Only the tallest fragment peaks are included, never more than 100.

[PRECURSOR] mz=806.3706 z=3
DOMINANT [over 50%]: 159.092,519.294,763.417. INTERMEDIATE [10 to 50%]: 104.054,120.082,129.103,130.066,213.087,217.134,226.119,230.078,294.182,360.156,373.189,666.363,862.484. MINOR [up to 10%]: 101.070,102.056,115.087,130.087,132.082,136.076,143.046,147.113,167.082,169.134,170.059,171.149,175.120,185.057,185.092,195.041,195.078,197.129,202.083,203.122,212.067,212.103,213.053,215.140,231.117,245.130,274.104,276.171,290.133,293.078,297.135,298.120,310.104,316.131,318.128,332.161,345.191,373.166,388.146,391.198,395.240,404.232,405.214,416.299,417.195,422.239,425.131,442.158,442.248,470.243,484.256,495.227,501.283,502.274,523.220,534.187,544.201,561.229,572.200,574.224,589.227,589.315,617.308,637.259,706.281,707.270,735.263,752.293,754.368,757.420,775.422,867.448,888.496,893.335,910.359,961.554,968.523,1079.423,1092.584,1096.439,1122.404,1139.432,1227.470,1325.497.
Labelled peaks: 147.113: y1 +K, 294.182: y2 +F, 422.239: y3 +Q, 519.294: y4 +P, 666.363: y5 +F, 763.417: y6 +P, 862.484: y7 +V, 961.554: y8 +V, 1092.584: y9 +M, 230.078: b2 +DN, 442.158: b4 +PD, 589.227: b5 +F, 752.293: b6 +Y, 1139.432: b10, 129.103: y1-H2O, 130.087: y1-NH3, 276.171: y2-H2O, 404.232: y3-H2O, 405.214: y3-NH3, 501.283: y4-H2O, 212.067: b2-H2O, 213.053: b2-NH3, 310.104: b3-NH3, 425.131: b4-NH3, 572.200: b5-NH3, 735.263: b6-NH3, 1122.404: b10-NH3, 202.083: a2, 561.229: a5, 169.134: internal VP-CO, 185.092: internal PD-CO, 197.129: internal VP, 203.122: internal MV-CO, 212.103: internal NP, 213.087: internal PD, 217.134: internal PF-CO, 226.119: internal PQ, 231.117: internal MV, 245.130: internal PF, 274.104: internal SGE, 290.133: internal WM-CO, 298.120: internal EW-H2O, 316.131: internal EW, 318.128: internal WM, 360.156: internal PDF, 373.189: internal FPQ, 388.146: internal NSGE, 417.195: internal WMV, 470.243: internal PFPQ, 523.220: internal PDFY, 617.308: internal PFPQF, 637.259: internal PDFYN, 101.070: imm Q, 102.056: imm E, 104.054: imm M, 120.082: imm F, 136.076: imm Y, 159.092: imm W
Candidate peptides:
- DNPDFYNSGEWMVVPFPQFK (prob. 99%)
Modified residues: none
Explained intensity: 80%
Protein: ABC transporter substrate-binding protein (HMPREF9195_00521, A0AA87NSU5)
Position in protein: 286-305
Residues whose order the peaks leave open: D1-N2, P3-D4, N7-E10

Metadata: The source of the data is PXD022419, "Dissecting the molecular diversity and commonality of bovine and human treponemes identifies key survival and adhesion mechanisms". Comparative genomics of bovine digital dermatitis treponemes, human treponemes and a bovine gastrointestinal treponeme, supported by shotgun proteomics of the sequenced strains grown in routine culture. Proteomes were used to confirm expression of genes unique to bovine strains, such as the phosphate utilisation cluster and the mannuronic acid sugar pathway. Experimental condition: material: cell pellet. The sample was digested using trypsin. Measurements were performed with Q Exactive as the instrument.